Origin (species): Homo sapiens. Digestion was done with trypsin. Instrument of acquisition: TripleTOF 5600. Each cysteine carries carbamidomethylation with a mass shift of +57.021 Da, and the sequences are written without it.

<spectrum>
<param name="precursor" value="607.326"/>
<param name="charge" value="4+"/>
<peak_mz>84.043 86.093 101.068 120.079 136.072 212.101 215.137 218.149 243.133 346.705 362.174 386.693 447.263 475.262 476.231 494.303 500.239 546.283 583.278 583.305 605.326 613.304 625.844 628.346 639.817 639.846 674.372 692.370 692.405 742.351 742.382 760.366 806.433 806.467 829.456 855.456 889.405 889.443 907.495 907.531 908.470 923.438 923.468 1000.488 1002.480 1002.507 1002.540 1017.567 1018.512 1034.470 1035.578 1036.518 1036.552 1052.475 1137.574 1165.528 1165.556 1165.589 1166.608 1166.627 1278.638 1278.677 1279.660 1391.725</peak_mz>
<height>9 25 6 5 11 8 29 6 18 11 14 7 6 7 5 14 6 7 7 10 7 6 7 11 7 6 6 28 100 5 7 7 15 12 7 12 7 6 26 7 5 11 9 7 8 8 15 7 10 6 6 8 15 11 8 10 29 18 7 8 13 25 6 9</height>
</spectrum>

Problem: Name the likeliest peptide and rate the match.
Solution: LEAYQHLFYLLQTNPTYLAK
Match probability: 0.99

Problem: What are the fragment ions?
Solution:
y2	218.149
y4	494.303
y6	692.405
y6^2	346.705
y7	806.433
y8	907.495
b2	243.133
b6	742.351
b8	1002.507
b9	1165.556
b9^2	583.278
b10	1278.638
b11	1391.725
y9-NH3	1018.512
a2	215.137
a9	1137.574
NP internal	212.101
E-H2O immonium	84.043
F immonium	120.079

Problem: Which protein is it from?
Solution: Ras GTPase-activating-like protein IQGAP1 (IQGAP1, P46940), residues 969 to 988.

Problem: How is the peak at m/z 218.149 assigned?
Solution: m/z 218.149: y2, the last 2 residues (AK), charge 1+.